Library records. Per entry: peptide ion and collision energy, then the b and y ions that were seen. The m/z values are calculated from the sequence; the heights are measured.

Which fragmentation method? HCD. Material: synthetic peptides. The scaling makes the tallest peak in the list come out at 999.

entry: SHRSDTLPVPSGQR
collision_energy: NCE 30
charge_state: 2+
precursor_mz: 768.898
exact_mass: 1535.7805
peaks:
175.119 / 500 y1
544.284 / 250 y5
583.258 / 999 b5
740.405 / 500 y7
954.537 / 749 y9
993.511 / 500 b9
1156.596 / 250 y11

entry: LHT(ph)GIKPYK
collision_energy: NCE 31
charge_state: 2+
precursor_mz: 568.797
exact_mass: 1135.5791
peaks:
147.113 / 180 y1
251.150 / 999 b2
310.176 / 90 y2
407.229 / 430 y3
414.212 / 30 b7 2+
432.164 / 90 b3
489.186 / 40 b4
495.744 / 40 b8 2+
512.255 / 460 y8 2+
535.324 / 150 y4
602.270 / 160 b5
705.429 / 310 y6
730.365 / 70 b6
886.443 / 150 y7
990.481 / 40 b8

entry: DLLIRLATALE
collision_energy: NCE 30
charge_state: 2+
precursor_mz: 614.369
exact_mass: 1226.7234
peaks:
148.060 / 450 y1
229.118 / 210 b2
261.145 / 410 y2
332.182 / 30 y3
342.202 / 90 b3
398.258 / 10 b7 2+
433.229 / 60 y4
448.782 / 70 b8 2+
484.300 / 50 b9 2+
611.388 / 60 b5
724.472 / 50 b6
773.452 / 100 y7
795.509 / 230 b7
886.536 / 160 y8
896.556 / 230 b8
967.594 / 999 b9
999.620 / 130 y9
1080.678 / 320 b10

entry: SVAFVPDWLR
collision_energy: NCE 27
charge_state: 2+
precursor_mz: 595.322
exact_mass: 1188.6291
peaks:
175.119 / 20 y1
187.108 / 310 b2
258.145 / 260 b3
343.685 / 60 y5 2+
393.219 / 30 y6 2+
405.213 / 180 b4
474.282 / 70 y3
504.282 / 50 b5
589.309 / 10 y4
686.362 / 999 y5
785.430 / 260 y6
932.499 / 260 y7
1003.536 / 450 y8